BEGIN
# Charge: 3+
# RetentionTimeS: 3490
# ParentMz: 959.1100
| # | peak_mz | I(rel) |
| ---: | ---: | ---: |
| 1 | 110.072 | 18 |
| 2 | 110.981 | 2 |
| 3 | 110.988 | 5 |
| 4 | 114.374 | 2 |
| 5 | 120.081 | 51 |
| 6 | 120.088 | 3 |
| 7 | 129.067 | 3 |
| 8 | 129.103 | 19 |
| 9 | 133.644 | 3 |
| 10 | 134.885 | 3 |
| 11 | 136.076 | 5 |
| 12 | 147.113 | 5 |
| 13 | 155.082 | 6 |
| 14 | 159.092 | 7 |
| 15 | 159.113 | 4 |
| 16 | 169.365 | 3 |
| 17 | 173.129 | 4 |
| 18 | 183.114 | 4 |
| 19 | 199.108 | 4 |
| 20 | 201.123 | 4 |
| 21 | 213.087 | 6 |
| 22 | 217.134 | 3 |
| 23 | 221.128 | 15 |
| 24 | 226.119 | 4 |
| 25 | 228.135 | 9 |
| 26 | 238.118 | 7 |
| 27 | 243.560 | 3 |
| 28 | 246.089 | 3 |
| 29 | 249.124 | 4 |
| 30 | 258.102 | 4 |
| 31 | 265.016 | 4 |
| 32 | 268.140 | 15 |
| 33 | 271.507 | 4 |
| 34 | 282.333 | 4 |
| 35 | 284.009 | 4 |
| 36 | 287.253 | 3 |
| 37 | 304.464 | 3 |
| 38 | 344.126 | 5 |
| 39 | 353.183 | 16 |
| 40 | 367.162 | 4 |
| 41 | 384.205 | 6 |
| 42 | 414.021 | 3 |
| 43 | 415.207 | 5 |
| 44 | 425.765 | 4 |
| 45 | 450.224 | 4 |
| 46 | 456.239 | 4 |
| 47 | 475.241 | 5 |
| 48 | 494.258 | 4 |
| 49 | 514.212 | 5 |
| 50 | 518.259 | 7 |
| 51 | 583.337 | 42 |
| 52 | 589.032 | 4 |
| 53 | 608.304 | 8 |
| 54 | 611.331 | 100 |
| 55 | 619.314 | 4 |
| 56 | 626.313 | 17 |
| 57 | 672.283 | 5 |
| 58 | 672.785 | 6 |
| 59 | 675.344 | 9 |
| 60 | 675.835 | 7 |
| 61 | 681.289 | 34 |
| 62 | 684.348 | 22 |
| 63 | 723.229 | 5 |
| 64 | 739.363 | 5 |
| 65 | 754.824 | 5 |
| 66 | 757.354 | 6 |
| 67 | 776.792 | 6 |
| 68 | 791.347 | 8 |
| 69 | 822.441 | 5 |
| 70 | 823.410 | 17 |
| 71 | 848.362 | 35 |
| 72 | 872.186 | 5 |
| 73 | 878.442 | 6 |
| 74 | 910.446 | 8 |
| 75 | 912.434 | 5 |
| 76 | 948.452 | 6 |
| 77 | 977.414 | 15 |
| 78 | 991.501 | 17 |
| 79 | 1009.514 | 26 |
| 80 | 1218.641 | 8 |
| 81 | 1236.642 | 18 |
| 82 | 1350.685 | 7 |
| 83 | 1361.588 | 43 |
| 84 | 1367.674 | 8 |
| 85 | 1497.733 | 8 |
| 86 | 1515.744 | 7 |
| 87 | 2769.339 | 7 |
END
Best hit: [Gln->pyro-Glu]-QRFPVPDSVLNMFPGTEEGPEDDSTK
Confidence in the match: 0.99
Formula: C125H187N31O45S | Calculated monoisotopic mass: 2874.3018 Da | Intensity explained: 69% | Backbone bonds with an ion: 14 of 25 | From protein: U6 snRNA phosphodiesterase 1 (USB1, Q9BQ65) | Location: 41-66 | Precursor neutral mass: 2874.308 Da
Assigned peaks: 120.081: Imm-F; 129.103: y1-18; 147.113: y1; 155.082: internal PG; 159.092: y3-18^2; 213.087: internal PD; 228.135: internal LN; 268.140: b2; 415.207: b3; 450.224: y4; 494.258: b4-18; 514.212: internal PGTEE; 583.337: a5; 611.331: b5; 626.313: internal PDSVLN; 672.283: y13-18^2; 672.785: y13-17^2; 675.344: b12-18^2; 675.835: b12-17^2; 681.289: y13^2; 684.348: b12^2; 754.824: y14^2; 791.347: y7; 823.410: b7; 848.362: y8; 910.446: b8; 977.414: y9; 991.501: b9-18; 1009.514: b9; 1218.641: b11-18; 1236.642: b11; 1361.588: y13; 1367.674: b12; 1497.733: b13-17

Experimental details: Taxonomy: Homo sapiens. Digestion protease: trypsin. Fragmented by HCD.